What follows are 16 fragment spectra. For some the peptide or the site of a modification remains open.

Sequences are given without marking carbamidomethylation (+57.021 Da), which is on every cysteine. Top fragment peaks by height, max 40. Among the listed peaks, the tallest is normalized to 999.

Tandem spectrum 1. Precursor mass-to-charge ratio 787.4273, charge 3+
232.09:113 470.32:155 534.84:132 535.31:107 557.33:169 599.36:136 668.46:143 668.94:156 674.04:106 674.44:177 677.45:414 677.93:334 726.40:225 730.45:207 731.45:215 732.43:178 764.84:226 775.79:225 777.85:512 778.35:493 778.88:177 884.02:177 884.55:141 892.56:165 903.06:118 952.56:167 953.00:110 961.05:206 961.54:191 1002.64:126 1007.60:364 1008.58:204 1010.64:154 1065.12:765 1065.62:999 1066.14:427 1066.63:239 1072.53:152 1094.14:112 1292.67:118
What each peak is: 232.09 y2 +GR | 557.33 y5 +PVE | 470.32 y8++ +LLR | 534.84 y9++ +E | 599.36 y10++ +E | 677.45 y11++ +R | 961.05 y16++ | 1010.64 y17++ +V | 674.44 y17+++ | 1007.60 b10 | 1292.67 b12 +RE | 1065.12 b19++ | 892.56 b9 or y15++ | 1008.58 b10 M+1
Best match: LAGVVHSVEDREELLRPVEGR
Posterior probability: 90%
Precursor error: -0.3 ppm | Source protein: Protein-L-isoaspartate O-methyltransferase (BAE27_03600, A0A1E7YPJ5) | Position in protein: 98-118

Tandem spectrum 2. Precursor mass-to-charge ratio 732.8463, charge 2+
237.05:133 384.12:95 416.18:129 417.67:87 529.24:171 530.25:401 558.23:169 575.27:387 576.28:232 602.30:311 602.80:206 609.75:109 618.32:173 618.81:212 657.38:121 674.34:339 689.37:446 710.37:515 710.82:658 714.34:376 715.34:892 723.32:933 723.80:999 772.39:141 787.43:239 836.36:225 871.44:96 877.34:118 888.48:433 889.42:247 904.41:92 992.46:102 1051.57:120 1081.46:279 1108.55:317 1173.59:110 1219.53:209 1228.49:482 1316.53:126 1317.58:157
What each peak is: 877.34 y8 | 1081.46 y10 +GF | 1228.49 y11 +F | 237.05 b2 +VH | 384.12 b3 +F | 904.41 b8 | 1219.53 b11 +SLD | 772.39 b7-NH3 | 723.80 precursor-H2O++
Best match: VHFGFNSDSLDAR
Posterior probability: 90%
Precursor error: -0.9 ppm | Source protein: Peptidoglycan-associated lipoprotein (pal, A0A1E7YUL5) | Position in protein: 84-96

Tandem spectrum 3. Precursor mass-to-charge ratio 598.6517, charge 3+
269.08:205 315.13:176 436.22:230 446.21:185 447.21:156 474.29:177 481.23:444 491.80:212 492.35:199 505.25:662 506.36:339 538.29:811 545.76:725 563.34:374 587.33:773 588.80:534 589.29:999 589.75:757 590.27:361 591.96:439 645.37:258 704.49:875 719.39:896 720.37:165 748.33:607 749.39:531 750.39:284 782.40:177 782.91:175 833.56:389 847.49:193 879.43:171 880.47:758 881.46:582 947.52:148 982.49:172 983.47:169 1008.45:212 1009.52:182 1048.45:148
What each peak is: 505.25 y5 | 719.39 y7 +DV | 847.49 y8 +Q | 481.23 y9++ +N | 545.76 y10++ +E | 704.49 b7 | 833.56 b8 +E | 947.52 b9 +N | 474.29 b9++ | 538.29 b10++ +Q | 720.37 y7 M+1
Best match: AIHAIVVENQDVDTAAK
Posterior probability: 90%
Precursor error: +0.7 ppm

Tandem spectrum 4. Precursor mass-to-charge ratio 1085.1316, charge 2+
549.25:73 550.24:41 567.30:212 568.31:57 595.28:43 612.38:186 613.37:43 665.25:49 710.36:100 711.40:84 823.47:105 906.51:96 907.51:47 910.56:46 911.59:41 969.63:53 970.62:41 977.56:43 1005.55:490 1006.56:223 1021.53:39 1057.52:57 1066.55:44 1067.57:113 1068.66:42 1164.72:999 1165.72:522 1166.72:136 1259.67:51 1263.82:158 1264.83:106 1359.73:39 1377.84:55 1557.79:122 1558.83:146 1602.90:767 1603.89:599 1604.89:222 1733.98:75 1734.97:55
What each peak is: 612.38 y6 | 711.40 y7 +V | 1067.57 y11 | 1164.72 y12 +P | 1263.82 y13 +V | 1602.90 y16 +PEL | 1733.98 y17 +M | 567.30 b5 | 906.51 b8 +PEL | 1005.55 b9 +V | 1359.73 b13 | 1557.79 b15 +VV | 549.25 b5-H2O | 977.56 a9 | 568.31 b5 M+1 | 613.37 y6 M+1 | 907.51 b8 M+1 | 1006.56 b9 M+1 | 1068.66 y11 M+1 | 1165.72 y12 M+1 | 1264.83 y13 M+1 | 1558.83 b15 M+1 | 1603.89 y16 M+1 | 1734.97 y17 M+1
Best match: KLGHMPELVPSAVVVPAGIVR
Posterior probability: 99%
Precursor error: -0.8 ppm | Source protein: Uncharacterized protein (BAE27_10560, A0A1E7YLE7) | Position in protein: 124-144

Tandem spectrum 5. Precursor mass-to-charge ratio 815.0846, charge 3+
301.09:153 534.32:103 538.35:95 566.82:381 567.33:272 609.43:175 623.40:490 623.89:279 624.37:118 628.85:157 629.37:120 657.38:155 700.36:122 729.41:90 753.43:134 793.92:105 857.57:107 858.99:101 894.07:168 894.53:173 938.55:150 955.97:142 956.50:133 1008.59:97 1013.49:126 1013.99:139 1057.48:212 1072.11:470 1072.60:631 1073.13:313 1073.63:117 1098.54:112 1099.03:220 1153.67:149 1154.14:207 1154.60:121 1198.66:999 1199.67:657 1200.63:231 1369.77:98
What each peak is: 857.57 y9 | 1198.66 y12 +PDE | 753.43 y15++ +HGI | 894.07 y18++ +APL | 1072.11 y22++ | 1153.67 y23++ +Y | 301.09 b2 +HY | 657.38 b6 | 938.55 b9 +APL | 538.35 b10++ +H | 566.82 b11++ +G | 623.40 b12++ +I | 793.92 b15++ +PDE | 1057.48 b10-H2O | 700.36 a7 | 729.41 y7 or b14++ | 1199.67 y12 M+1
Best match: HYGALDAPLHGIPDEGADLVIGGR
Posterior probability: 90%
Precursor error: +1.1 ppm

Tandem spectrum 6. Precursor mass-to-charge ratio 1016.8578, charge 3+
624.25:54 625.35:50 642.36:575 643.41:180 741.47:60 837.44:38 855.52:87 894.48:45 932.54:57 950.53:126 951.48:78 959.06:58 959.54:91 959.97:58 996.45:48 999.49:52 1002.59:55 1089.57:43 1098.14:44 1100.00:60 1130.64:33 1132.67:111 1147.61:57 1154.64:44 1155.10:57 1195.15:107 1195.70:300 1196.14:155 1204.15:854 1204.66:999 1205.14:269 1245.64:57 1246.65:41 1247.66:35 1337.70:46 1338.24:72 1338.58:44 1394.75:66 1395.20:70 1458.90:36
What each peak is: 642.36 y6 | 741.47 y7 +V | 855.52 y8 +N | 1245.64 y11 +INY | 837.44 b7 | 959.06 b17++ | 1204.15 b21++ | 1337.70 b24++ +PGL | 1394.75 b25++ +N | 932.54 b8-H2O | 1195.15 b21-H2O++ | 1132.67 y10 or a10 | 643.41 y6 M+1 | 1246.65 y11 M+1
Best match: EHPDMLNIPLAISIQMINYNVPGLNNK
Posterior probability: 90%
Precursor error: -1.9 ppm | Source protein: Phosphate-binding protein PstS (BAE27_10160, A0A1E7YL86) | Position in protein: 103-129

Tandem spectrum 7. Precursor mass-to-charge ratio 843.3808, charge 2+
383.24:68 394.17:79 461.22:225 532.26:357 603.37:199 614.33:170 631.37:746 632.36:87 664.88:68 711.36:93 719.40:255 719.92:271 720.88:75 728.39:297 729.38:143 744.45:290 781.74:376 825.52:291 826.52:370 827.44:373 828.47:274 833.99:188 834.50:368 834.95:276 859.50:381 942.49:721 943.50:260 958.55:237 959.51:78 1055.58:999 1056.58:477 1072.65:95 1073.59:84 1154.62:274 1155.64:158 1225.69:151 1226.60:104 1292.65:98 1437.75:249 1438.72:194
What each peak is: 394.17 y3 +CSK | 728.39 y6 +NGY | 827.44 y7 +V | 942.49 y8 +D | 1055.58 y9 +L | 1154.62 y10 +V | 1225.69 y11 +A | 1437.75 y13 +PD | 719.40 y13++ | 461.22 b4 | 532.26 b5 +A | 631.37 b6 +V | 744.45 b7 +L | 859.50 b8 +D | 958.55 b9 +V | 1072.65 b10 +N | 1292.65 b12 +GY | 711.36 y6-NH3 | 603.37 a6 | 614.33 y5 or b6-NH3 | 834.50 precursor-H2O++ | 632.36 b6 M+1 | 729.38 y6 M+1 | 943.50 y8 M+1 | 959.51 b9 M+1 | 1056.58 y9 M+1 | 1155.64 y10 M+1 | 1226.60 y11 M+1 | 1438.72 y13 M+1
Best match: [-17.0265]-QHPDAVLDVNGYCSK
Posterior probability: 99%
Precursor error: -2.7 ppm

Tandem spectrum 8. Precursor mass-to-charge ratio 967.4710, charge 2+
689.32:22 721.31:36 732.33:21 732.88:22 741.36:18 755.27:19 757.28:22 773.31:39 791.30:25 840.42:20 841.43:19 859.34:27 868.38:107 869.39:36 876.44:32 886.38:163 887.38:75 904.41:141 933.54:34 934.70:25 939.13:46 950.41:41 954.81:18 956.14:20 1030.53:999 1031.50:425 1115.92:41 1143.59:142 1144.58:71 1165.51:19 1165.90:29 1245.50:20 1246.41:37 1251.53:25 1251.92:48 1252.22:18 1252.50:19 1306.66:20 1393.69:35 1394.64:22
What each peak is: 689.32 y6 | 933.54 y8 +PF | 1030.53 y9 +P | 1143.59 y10 +L | 1306.66 y11 +Y | 1393.69 y12 +S | 791.30 b6 | 904.41 b7 +L | 1245.50 b10 +PPF | 773.31 b6-H2O | 886.38 b7-H2O | 876.44 a7 | 934.70 y8 M+1 | 1031.50 y9 M+1 | 1144.58 y10 M+1 | 1394.64 y12 M+1
Best match: YETFSYLPPFSAEQVR
Posterior probability: 90%
Precursor error: +0.9 ppm | Source protein: Ribulose bisphosphate carboxylase small subunit (cbbS, A0A1E7YS31) | Position in protein: 13-28

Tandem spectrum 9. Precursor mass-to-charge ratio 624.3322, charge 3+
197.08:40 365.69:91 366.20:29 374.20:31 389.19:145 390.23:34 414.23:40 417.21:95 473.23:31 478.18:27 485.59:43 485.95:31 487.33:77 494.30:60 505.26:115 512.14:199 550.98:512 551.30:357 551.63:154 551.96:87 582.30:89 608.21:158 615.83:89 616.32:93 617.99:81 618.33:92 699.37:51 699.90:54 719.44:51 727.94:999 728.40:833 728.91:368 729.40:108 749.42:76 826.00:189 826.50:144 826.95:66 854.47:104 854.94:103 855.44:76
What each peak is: 374.20 y3 +ARK | 487.33 y4 +I | 727.94 y12++ | 826.00 y14++ +PV | 550.98 y14+++ | 417.21 b4 | 505.26 b9++ | 473.23 y8-H2O++ | 389.19 a4 | 618.33 precursor-H2O+++
Best match: YGPVPEHQTLFDIARK
Posterior probability: 99%
Precursor error: +0.6 ppm | Source protein: Pilus assembly protein FimV (BAE27_00580, A0A1E7YR21) | Position in protein: 170-185

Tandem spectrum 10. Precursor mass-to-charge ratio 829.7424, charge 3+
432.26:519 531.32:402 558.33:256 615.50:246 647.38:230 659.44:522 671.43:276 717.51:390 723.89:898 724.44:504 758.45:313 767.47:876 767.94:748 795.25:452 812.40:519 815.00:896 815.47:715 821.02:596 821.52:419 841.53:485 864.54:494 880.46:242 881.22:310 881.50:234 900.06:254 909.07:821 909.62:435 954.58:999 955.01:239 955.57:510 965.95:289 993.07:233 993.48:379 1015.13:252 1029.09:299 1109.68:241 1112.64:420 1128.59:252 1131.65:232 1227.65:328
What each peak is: 659.44 y6 | 767.47 y14++ | 909.07 y17++ +AVL | 671.43 b6 | 841.53 b8 +AV | 954.58 b9 +L | 864.54 b16++ | 900.06 y17-H2O++ | 993.07 y18-H2O++ | 724.44 b7-H2O | 1112.64 b21-H2O++
Best match: AQDVAWAVLPFANNTETPMANAR
Posterior probability: 60%

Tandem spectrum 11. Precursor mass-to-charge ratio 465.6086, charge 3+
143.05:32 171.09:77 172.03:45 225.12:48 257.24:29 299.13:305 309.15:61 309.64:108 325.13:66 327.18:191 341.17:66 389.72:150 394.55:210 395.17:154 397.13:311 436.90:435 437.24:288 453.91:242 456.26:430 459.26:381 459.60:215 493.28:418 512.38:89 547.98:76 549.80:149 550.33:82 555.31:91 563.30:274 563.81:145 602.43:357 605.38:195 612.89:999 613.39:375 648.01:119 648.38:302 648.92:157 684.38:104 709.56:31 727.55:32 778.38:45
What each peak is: 613.39 y5 | 563.30 y9++ | 612.89 y10++ +V | 648.38 y11++ +A | 171.09 b2 +VA | 512.38 b5 +VEL | 456.26 b8++ +NRE | 143.05 a2 | 459.60 precursor-H2O+++
Best match: VAVELNREVLPR
Posterior probability: 99%
Precursor error: -0.1 ppm | Source protein: Thiamine biosynthesis protein ThiS (BAE27_08310, A0A1E7YMD9) | Position in protein: 32-43

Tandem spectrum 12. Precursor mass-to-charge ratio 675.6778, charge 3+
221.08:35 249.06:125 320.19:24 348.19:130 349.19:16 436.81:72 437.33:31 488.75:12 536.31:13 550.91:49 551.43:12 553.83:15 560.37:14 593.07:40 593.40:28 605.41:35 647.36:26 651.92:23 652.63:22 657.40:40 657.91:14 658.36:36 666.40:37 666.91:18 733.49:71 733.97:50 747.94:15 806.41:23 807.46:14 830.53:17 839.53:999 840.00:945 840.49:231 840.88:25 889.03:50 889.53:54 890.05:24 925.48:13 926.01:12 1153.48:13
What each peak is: 436.81 y7++ | 550.91 y9++ +LD | 651.92 y11++ +SD | 733.49 y12++ +Y | 839.53 y14++ +PD | 889.03 y15++ +V | 593.07 y15+++ | 249.06 b2 +[-17.0265]-QH | 348.19 b3 +V | 1153.48 b10 | 221.08 a2 | 320.19 a3
Best match: [-17.0265]-QHVPDYSDLDIPAFLRR
Posterior probability: 90%
Precursor error: -0.0 ppm | Source protein: Cell division protein FtsZ (ftsZ, A0A1E7YMY9) | Position in protein: 367-383

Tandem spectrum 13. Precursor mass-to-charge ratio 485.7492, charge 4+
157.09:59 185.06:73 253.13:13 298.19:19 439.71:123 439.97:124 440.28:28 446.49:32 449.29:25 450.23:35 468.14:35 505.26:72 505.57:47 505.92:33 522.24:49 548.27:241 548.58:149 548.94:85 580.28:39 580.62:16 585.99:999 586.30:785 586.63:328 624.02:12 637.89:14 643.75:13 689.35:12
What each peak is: 522.24 y10++ | 586.63 y11++ +E | 505.57 y14+++ +ARN | 548.27 y15+++ +E | 585.99 y16+++ +I | 185.06 b2 +AL | 298.19 b3 +I | 449.29 b8++ | 157.09 a2
Best match: ALIEARNEADASMHGARK
Posterior probability: 90%
Precursor error: -0.9 ppm | Source protein: Chaperone protein DnaK (dnaK, A0A1E7YMD0) | Position in protein: 531-548

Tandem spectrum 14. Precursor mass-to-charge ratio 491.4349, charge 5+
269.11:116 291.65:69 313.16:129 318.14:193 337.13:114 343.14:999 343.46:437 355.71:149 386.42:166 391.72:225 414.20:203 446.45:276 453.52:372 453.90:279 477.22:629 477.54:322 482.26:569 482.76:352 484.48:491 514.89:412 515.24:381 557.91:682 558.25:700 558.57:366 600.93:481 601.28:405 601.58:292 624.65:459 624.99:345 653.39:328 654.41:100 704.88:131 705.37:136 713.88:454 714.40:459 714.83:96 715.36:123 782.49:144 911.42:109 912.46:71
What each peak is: 269.11 y4++ | 453.90 y13+++ | 477.22 y14+++ +A | 515.24 y15+++ +L | 558.25 y16+++ +E | 600.93 y17+++ +E | 624.65 y18+++ +A | 313.16 b3 +GVR | 291.65 b6++ +PAT | 653.39 b7 +A | 782.49 b8 +E | 391.72 b8++ | 911.42 b9 +E | 713.88 b14++ | 704.88 b14-H2O++ | 654.41 b7 M+1
Best match: GVRPATAEELAHGHPHGAGAHEHD
Posterior probability: 90%
Precursor error: +0.0 ppm | Source protein: Peptidyl-prolyl cis-trans isomerase (BAE27_13135, A0A1E7YJU2) | Position in protein: 138-161

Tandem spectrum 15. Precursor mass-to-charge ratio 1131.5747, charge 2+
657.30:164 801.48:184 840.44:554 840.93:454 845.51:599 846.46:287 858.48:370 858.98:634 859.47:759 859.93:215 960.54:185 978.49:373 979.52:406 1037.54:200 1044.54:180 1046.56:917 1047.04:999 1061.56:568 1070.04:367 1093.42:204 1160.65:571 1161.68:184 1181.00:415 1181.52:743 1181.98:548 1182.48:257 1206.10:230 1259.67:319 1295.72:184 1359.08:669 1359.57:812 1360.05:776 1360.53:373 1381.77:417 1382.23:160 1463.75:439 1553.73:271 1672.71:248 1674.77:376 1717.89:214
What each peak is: 845.51 y7 | 960.54 y8 +D | 1061.56 y9 +T | 1160.65 y10 +V | 1259.67 y11 +V | 1463.75 y13 +GF | 840.44 y15++ +SE | 1046.56 y19++ | 1044.54 y9-NH3 | 1037.54 y19-H2O++ | 846.46 y7 M+1 | 1161.68 y10 M+1
Best match: GLPISDSEGFVVTDVTMRNPK
Posterior probability: 90%
Precursor error: -0.6 ppm

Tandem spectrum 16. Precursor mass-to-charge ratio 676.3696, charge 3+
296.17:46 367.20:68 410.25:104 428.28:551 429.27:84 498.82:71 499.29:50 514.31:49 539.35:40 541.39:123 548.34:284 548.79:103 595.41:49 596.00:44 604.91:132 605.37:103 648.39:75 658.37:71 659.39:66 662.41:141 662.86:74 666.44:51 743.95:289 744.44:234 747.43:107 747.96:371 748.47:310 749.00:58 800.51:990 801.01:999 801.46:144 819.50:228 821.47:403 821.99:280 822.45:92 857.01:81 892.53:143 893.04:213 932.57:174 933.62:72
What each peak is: 428.28 y4 | 541.39 y5 +L | 819.50 y7 +DY | 932.57 y8 +L | 498.82 b10++ | 548.34 b11++ +V | 604.91 b12++ +L | 662.41 b13++ +D | 743.95 b14++ +Y | 800.51 b15++ +L | 892.53 b17++ +PS | 539.35 b11-H2O++ | 596.00 b12-H2O++ | 429.27 y4 M+1 | 933.62 y8 M+1
Best match: NRGVQAALDAVLDYLPSPK
Posterior probability: 90%
Precursor error: +1.1 ppm | Source protein: Elongation factor G (fusA, A0A1E7YXP9) | Position in protein: 272-290

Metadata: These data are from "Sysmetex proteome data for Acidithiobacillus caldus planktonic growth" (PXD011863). Taxonomy: Acidithiobacillus caldus. The peptides result from digestion with trypsin. The instrument in this experiment was LTQ Orbitrap Elite. Fragment masses are of low resolution, good to about 0.5 m/z.